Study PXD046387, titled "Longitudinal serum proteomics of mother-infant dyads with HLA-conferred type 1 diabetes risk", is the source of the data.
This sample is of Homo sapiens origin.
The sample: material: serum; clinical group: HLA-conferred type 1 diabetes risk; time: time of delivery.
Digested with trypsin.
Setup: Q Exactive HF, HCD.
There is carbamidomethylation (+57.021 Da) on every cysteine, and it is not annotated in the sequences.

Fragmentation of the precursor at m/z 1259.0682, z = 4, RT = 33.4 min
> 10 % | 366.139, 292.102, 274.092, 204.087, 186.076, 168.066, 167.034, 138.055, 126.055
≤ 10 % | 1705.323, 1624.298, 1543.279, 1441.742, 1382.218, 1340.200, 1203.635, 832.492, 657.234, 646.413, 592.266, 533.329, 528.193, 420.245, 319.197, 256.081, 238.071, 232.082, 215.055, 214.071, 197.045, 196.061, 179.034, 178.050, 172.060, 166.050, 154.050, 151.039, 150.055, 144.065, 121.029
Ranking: {"MVSHHNLTTGATLINEQWLLTTAK with an N-glycan of about 2353 Da, composition not settled, taking the precursor as the M+1 isotope peak": 0.90}
Precursor neutral mass: 5032.244 Da
Assignments: HexNAc fragment (138.055) | HexNAc fragment (144.065) | HexNAc-2H2O (168.066) | HexNAc-H2O (186.076) | HexNAc (204.087) | y3 (319.197) | HexHexNAc (366.139) | y4 (420.245) | Hex2HexNAc (528.193) | y5 (533.329) | b5 (592.266) | y6 (646.413) | y7 (832.492) | y10 (1203.635) | Y0^2 (1340.200) | Y1^2 (1441.742) | Y2^2 (1543.279) | Y3^2 (1624.298) | Y4^2 (1705.323)